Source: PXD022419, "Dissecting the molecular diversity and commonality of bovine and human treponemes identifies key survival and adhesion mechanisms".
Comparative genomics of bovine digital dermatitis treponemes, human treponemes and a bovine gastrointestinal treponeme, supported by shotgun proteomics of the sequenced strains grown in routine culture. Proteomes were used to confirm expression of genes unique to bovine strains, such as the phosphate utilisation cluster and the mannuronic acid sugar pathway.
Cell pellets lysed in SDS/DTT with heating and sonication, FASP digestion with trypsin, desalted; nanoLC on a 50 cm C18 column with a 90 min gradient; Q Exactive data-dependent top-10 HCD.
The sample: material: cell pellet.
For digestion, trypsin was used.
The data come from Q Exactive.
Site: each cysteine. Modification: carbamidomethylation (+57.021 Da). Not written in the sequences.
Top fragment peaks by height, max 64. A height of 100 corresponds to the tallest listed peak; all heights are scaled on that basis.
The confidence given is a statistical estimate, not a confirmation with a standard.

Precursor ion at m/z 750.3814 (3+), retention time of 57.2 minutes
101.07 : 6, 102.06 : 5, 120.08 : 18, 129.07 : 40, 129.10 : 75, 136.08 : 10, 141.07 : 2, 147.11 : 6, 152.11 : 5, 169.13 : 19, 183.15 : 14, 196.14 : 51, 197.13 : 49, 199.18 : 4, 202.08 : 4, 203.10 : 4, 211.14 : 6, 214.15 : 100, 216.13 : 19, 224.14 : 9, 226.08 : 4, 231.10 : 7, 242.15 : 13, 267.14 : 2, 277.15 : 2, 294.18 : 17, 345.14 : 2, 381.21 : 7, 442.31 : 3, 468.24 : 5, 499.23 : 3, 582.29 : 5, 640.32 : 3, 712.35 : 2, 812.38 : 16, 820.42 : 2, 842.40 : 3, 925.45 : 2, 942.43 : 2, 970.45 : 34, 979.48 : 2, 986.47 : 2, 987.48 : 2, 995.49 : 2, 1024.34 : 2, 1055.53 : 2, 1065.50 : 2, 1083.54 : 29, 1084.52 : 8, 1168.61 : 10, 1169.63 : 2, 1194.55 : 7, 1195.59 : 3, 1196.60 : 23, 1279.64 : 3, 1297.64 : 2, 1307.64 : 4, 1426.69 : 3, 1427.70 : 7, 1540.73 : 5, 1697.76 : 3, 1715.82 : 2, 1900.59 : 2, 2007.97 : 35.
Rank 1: QIPLTERDEELITENSSKF
Confidence in the match: 0.90
Not ruled out: none
PTMs: none
Elemental formula: C97H157N25O36
Monoisotopic mass: 2248.1223 Da
Precursor mass error: +0.0 ppm
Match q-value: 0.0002
Protein match: DNA-directed RNA polymerase subunit beta (rpoB, A0AA87NM94)
Neutral mass: 2248.122 Da
Stretches of unproven order: Q1-I2, P3-L11, T13-E14, K18-F19
Assigned peaks:
m/z 101.07: a1
m/z 102.06: immonium E
m/z 120.08: immonium F
m/z 214.15: a2
m/z 224.14: b2-H2O
m/z 242.15: b2
m/z 277.15: y2-NH3
m/z 294.18: y2
m/z 345.14: internal TEN
m/z 381.21: y3
m/z 468.24: y4
m/z 582.29: y5
m/z 812.38: y7
m/z 925.45: y8
m/z 995.49: y17-H2O²⁺
m/z 1065.50: b9-NH3
m/z 1194.55: b10-NH3
m/z 1307.64: b11-NH3
m/z 2007.97: y17